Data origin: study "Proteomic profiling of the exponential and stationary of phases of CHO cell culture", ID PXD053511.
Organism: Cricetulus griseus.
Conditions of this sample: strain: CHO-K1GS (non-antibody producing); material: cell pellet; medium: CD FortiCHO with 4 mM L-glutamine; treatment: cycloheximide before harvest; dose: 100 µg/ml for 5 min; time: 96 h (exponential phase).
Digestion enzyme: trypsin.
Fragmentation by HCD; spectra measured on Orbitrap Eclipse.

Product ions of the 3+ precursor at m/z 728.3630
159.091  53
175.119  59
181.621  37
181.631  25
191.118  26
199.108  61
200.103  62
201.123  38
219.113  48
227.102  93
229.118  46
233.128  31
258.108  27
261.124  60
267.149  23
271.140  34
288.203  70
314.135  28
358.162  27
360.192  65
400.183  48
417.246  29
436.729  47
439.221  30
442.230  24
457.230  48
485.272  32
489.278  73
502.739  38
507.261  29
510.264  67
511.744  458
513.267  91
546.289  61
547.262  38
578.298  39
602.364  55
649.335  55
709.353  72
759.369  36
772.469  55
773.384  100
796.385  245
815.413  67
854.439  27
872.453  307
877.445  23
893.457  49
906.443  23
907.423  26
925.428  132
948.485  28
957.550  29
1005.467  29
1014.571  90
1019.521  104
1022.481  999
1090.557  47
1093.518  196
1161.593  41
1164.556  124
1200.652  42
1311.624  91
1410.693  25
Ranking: {"AAGAELPYVFAAPESYEELR": "near certain"}
Modified residues: none; Elemental formula: C100H147N23O32; Monoisotopic mass: 2182.0582 Da; Intensity explained: 79%; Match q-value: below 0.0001; From protein: NOP14 nucleolar protein (Nop14, A0A8C2LPU1)
Peak identities: [(175.119, "y1"), (288.203, "y2"), (417.246, "y3"), (546.289, "y4"), (709.353, "y5"), (796.385, "y6"), (925.428, "y7"), (1022.481, "y8"), (511.744, "y8++"), (1093.518, "y9"), (547.262, "y9++"), (1164.556, "y10"), (1311.624, "y11"), (1410.693, "y12"), (200.103, "b3"), (271.140, "b4"), (400.183, "b5"), (513.267, "b6"), (773.384, "b8"), (872.453, "b9"), (1019.521, "b10"), (1090.557, "b11"), (1161.593, "b12"), (907.423, "y7-H2O"), (502.739, "y8-H2O++"), (854.439, "b9-H2O"), (485.272, "a6"), (191.118, "internal FA-CO"), (199.108, "internal PE-CO"), (219.113, "internal FA"), (227.102, "internal PE"), (233.128, "internal PY-CO"), (258.108, "internal GAE"), (261.124, "internal PY"), (314.135, "internal PES"), (360.192, "internal PYV"), (507.261, "internal PYVF"), (578.298, "internal PYVFA"), (649.335, "internal PYVFAA")]